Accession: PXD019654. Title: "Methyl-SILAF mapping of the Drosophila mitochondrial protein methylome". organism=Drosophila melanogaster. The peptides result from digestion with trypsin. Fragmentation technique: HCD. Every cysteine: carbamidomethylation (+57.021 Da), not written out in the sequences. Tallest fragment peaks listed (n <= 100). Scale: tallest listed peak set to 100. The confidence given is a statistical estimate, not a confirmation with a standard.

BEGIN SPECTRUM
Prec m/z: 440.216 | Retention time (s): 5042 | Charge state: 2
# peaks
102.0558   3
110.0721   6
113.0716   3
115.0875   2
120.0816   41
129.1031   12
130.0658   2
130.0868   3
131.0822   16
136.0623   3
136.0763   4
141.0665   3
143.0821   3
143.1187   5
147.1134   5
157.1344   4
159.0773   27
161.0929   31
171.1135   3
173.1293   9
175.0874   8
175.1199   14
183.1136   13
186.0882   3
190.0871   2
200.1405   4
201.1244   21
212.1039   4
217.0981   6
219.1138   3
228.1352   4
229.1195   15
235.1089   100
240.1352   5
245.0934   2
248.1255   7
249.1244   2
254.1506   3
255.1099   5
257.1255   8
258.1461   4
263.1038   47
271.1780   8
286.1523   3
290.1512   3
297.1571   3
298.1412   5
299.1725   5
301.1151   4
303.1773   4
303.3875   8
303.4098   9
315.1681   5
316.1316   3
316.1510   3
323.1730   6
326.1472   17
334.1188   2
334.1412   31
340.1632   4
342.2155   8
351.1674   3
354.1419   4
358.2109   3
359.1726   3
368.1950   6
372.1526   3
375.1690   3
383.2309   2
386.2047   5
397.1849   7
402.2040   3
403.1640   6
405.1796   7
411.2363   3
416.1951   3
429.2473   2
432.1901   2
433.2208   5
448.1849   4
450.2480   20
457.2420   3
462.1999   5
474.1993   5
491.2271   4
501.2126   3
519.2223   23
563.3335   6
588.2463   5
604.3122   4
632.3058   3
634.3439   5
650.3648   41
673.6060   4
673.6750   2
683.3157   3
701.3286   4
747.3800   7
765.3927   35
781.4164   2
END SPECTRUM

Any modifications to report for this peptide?
No.

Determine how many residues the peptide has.
It has 10 residues.

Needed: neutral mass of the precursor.
From (m/z − 1.00728) × 2 we get 878.417 Da.

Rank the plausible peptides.
DFAAGGISAA
Confidence in the match: confident, 99%

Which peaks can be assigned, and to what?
{"a2": 235.1089, "b2": 263.1038, "immonium F": 120.0816, "y2": 161.0929, "b3": 334.1412, "b6": 519.2223, "internal AAGG": 257.1255, "y3": 248.1255, "b4": 405.1796, "internal AGGI": 299.1725, "internal GGIS": 315.1681, "internal GIS-H2O": 240.1352, "b5": 462.1999, "internal GGI": 228.1352, "b8-H2O": 701.3286, "a6": 491.2271, "internal GIS": 258.1461, "a7": 604.3122, "b6-H2O": 501.2126, "y2-H2O": 143.0821, "y6-H2O": 457.2420, "internal AGG": 186.0882, "internal FAA": 290.1512, "b7": 632.3058, "b3-H2O": 316.1316, "b2-H2O": 245.0934}

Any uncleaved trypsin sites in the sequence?
The peptide contains none.

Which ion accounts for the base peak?
The peak at m/z 235.1089 is assigned to a2, which represents the first 2 residues (DF), charge 1+, minus CO.

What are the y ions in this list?
y2 and y3.